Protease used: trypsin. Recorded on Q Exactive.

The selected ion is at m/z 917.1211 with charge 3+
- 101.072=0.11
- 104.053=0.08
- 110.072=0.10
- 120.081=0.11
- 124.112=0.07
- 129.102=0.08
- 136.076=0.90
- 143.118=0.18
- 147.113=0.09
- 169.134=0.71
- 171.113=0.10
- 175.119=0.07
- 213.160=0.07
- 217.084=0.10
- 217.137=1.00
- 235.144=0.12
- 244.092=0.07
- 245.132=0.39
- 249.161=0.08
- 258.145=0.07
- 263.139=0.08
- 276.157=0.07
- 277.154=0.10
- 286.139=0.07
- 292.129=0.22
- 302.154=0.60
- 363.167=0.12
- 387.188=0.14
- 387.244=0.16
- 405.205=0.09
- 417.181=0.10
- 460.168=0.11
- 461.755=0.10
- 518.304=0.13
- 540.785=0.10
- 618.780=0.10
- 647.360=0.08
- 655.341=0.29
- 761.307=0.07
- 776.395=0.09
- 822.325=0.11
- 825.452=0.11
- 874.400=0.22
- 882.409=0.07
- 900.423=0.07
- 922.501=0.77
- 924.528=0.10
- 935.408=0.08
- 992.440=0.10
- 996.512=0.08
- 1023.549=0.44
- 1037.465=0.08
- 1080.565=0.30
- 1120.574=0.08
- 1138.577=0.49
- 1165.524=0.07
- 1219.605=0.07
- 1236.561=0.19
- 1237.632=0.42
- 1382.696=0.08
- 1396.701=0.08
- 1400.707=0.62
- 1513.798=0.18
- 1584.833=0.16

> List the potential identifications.
IMGIDTDGAYQAIYVDTPGLHIEEK, very strong, 99%

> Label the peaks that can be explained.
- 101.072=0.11 [immonium Q]
- 104.053=0.08 [immonium M]
- 110.072=0.10 [immonium H]
- 120.081=0.11 [unassigned]
- 124.112=0.07 [unassigned]
- 129.102=0.08 [y1-H2O]
- 136.076=0.90 [immonium Y]
- 143.118=0.18 [int. GI-CO]
- 147.113=0.09 [y1]
- 169.134=0.71 [unassigned]
- 171.113=0.10 [int. GI]
- 175.119=0.07 [unassigned]
- 213.160=0.07 [unassigned]
- 217.084=0.10 [int. DT]
- 217.137=1.00 [a2]
- 235.144=0.12 [int. YV-CO]
- 244.092=0.07 [int. DGA]
- 245.132=0.39 [b2]
- 249.161=0.08 [int. IY-CO]
- 258.145=0.07 [y2-H2O]
- 263.139=0.08 [int. YV]
- 276.157=0.07 [y2]
- 277.154=0.10 [int. IY]
- 286.139=0.07 [int. GID]
- 292.129=0.22 [int. YQ]
- 302.154=0.60 [b3]
- 363.167=0.12 [int. AYQ]
- 387.188=0.14 [y3-H2O]
- 387.244=0.16 [unassigned]
- 405.205=0.09 [unassigned]
- 417.181=0.10 [int. MGID]
- 460.168=0.11 [unassigned]
- 461.755=0.10 [y8++]
- 518.304=0.13 [unassigned]
- 540.785=0.10 [unassigned]
- 618.780=0.10 [unassigned]
- 647.360=0.08 [unassigned]
- 655.341=0.29 [y5]
- 761.307=0.07 [unassigned]
- 776.395=0.09 [unassigned]
- 822.325=0.11 [unassigned]
- 825.452=0.11 [y7]
- 874.400=0.22 [b9]
- 882.409=0.07 [unassigned]
- 900.423=0.07 [unassigned]
- 922.501=0.77 [y8]
- 924.528=0.10 [unassigned]
- 935.408=0.08 [unassigned]
- 992.440=0.10 [unassigned]
- 996.512=0.08 [unassigned]
- 1023.549=0.44 [y9]
- 1037.465=0.08 [b10]
- 1080.565=0.30 [unassigned]
- 1120.574=0.08 [y10-H2O]
- 1138.577=0.49 [y10]
- 1165.524=0.07 [b11]
- 1219.605=0.07 [unassigned]
- 1236.561=0.19 [b12]
- 1237.632=0.42 [unassigned]
- 1382.696=0.08 [y12-H2O]
- 1396.701=0.08 [unassigned]
- 1400.707=0.62 [y12]
- 1513.798=0.18 [y13]
- 1584.833=0.16 [y14]

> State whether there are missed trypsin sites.
None were missed.

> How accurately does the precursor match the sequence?
Referenced to the computed m/z of 917.1178, the error is +3.6 ppm.